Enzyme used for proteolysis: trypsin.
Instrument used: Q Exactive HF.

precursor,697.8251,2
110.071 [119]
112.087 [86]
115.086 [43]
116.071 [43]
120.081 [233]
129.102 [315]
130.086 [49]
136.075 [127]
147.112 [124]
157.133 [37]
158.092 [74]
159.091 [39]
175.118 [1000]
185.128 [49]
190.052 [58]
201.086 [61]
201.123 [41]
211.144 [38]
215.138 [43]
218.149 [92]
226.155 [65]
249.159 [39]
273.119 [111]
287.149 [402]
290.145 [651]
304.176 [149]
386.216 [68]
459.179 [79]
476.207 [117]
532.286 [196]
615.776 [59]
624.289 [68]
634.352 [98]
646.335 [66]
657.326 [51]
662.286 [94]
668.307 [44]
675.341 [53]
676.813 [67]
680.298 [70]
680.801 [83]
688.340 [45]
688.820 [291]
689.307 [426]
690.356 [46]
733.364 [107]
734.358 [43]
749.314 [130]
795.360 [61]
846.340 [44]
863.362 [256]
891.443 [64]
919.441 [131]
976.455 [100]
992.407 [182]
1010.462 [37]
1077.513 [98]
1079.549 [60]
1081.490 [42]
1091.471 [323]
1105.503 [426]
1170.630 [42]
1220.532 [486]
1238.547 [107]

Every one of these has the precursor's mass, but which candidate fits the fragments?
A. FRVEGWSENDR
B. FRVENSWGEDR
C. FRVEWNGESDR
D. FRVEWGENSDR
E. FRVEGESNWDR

Selected: B, FRVENSWGEDR.

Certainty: almost certain
Fragment matches: 112.087 (immonium R-NH3); 120.081 (immonium F); 158.092 (y1-NH3); 159.091 (immonium W); 175.118 (y1); 273.119 (y2-NH3); 287.149 (b2-NH3); 290.145 (y2); 304.176 (b2); 386.216 (b3-NH3); 459.179 (y4-NH3); 476.207 (y4); 532.286 (b4); 615.776 (y10-NH3++); 624.289 (y10++); 646.335 (b5); 662.286 (y5); 688.820 (parent-H2O++); 689.307 (parent-NH3++); 733.364 (b6); 749.314 (y6); 846.340 (y7-NH3); 863.362 (y7); 891.443 (a7); 919.441 (b7); 976.455 (b8); 992.407 (y8); 1077.513 (a9); 1091.471 (y9); 1105.503 (b9); 1220.532 (b10)